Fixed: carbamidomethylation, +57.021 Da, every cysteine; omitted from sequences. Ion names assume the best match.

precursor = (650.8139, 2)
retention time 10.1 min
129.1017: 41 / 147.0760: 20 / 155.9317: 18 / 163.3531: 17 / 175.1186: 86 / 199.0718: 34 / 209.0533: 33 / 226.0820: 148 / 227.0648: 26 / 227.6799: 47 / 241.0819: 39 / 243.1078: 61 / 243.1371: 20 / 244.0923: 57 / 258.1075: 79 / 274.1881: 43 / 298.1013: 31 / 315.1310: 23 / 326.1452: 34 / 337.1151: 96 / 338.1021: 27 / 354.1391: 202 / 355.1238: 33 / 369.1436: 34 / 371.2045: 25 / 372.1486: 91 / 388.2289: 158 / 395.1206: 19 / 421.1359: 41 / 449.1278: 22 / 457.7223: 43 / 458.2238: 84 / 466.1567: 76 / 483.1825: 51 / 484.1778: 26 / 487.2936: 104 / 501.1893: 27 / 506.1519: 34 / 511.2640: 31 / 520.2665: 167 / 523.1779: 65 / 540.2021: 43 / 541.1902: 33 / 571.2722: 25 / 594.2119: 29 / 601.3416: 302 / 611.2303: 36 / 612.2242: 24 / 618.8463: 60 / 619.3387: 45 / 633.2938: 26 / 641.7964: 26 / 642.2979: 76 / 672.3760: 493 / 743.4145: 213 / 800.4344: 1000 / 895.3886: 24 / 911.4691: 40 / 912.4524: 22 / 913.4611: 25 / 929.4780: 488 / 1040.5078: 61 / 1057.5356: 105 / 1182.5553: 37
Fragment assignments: 175.12 y1 +R; 274.19 y2 +V; 388.23 y3 +N; 487.29 y4 +V; 601.34 y5 +N; 672.38 y6 +A; 743.41 y7 +A; 800.43 y8 +G; 929.48 y9 +E; 1057.54 y10 +Q; 244.09 b2 +EN; 372.15 b3 +Q; 501.19 b4 +E; 371.20 y3-NH3; 911.47 y9-H2O; 912.45 y9-NH3; 1040.51 y10-NH3; 520.27 y10-H2O^2+; 226.08 b2-H2O; 227.06 b2-NH3; 354.14 b3-H2O; 355.12 b3-NH3; 483.18 b4-H2O; 540.20 b5-H2O; 541.19 b5-NH3; 612.22 b6-NH3; 895.39 b9-H2O; 642.30 prec-NH3^2+; 243.11 internal-NQ; 258.11 internal-QE; 315.13 internal-QEG
Peptide candidates:
  ENQEGAANVNVR (99%)
Chemical formula: C51H85N19O21; Calculated monoisotopic mass: 1299.6167 Da; Mass error: -2.7 ppm; Bond coverage: 10 of 11; Species: Homo sapiens

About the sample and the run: Sample species: Homo sapiens. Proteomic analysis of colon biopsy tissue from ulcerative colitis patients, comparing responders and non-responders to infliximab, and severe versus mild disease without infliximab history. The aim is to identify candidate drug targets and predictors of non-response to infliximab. Conditions of this sample: material: colon biopsy tissue; clinical group: severe ulcerative colitis; treatment: none (no infliximab history). Protease used: trypsin. Measured on Orbitrap Exploris 480 (HCD).